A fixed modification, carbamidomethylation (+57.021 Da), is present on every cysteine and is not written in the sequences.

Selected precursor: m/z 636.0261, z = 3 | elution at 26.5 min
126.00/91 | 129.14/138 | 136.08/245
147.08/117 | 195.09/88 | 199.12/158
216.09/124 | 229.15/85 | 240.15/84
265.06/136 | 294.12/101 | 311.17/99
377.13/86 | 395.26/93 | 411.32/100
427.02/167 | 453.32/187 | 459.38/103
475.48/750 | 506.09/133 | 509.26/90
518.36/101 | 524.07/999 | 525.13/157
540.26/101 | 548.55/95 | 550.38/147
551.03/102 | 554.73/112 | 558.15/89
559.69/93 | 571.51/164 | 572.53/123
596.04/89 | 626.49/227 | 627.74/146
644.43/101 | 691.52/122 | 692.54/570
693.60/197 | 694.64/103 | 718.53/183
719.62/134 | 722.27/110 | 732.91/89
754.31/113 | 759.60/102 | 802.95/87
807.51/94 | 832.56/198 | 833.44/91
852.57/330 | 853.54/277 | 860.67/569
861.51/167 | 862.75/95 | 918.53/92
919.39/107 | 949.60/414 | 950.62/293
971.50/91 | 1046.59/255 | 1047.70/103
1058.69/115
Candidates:
1. AAPK[Methyl]AAPAPAPPPEPERPK | high, 85%
Modified residues: methylation on K4 | Molecular formula: C87H140N24O24 | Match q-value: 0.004 | From protein: Myosin light chain 3 (MYL3, P08590) | Protein positions: 15-33 | Protein's organism: Homo sapiens | Observed mass: 1905.056 Da | Order not shown by the fragments: A1-P3, K4-A5, A6-A8, P13-E14, P15-P18
Marked peaks: {"y9^2": 524.07, "y8^2": 475.48, "b8": 692.54, "b10": 860.67, "y8": 949.60, "y7": 852.57, "y8 M+1": 950.62, "y9": 1046.59, "y5": 626.49, "b8 M+1": 693.60, "b5": 453.32, "y7^2": 427.02, "b10 M+1": 861.51, "y1": 147.08, "y9 M+1": 1047.70, "b9^2": 395.26, "y10^2": 559.69, "b3": 240.15}

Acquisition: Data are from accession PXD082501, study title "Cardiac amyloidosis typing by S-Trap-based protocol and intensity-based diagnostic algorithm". Sample species: Homo sapiens. Sample details: material: endomyocardial biopsy, amyloid-rich microdissected area; clinical group: cardiac amyloidosis; extract: S-Trap tryptic digest. Digest: trypsin. Acquired on Orbitrap Fusion with HCD. Fragments were measured at unit resolution, so match them within 0.5 m/z.